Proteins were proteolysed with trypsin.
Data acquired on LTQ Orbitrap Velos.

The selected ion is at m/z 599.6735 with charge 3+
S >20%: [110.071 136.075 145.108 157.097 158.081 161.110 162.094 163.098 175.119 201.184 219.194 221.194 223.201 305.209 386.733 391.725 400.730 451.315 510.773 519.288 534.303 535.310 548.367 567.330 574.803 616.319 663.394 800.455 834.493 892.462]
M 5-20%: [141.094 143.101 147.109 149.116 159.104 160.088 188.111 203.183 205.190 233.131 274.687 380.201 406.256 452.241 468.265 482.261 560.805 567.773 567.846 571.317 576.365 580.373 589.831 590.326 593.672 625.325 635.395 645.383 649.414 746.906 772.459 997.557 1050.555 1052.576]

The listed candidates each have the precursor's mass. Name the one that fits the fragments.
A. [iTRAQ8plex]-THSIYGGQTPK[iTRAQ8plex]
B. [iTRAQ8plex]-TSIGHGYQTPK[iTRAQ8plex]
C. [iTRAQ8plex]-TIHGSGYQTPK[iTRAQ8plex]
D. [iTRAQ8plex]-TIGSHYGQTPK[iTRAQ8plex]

D.

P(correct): 0.99
Interpreted peaks: 451.315 is y1+, 548.367 is y2+, 274.687 is y2++, 649.414 is y3+, 834.493 is y5+, 997.557 is y6+, 406.256 is b1+, 576.365 is b3+, 663.394 is b4+, 800.455 is b5+, 400.730 is b5++, 482.261 is b6++, 510.773 is b7++, 574.803 is b8++, 625.325 is b9++, 645.383 is b4-H2O+, 391.725 is b5-H2O++, 616.319 is b9-H2O++, 635.395 is a4+, 772.459 is a5+, 593.672 is parent-H2O+++, 110.071 is Imm-H, 136.075 is Imm-Y, 305.209 is intact tag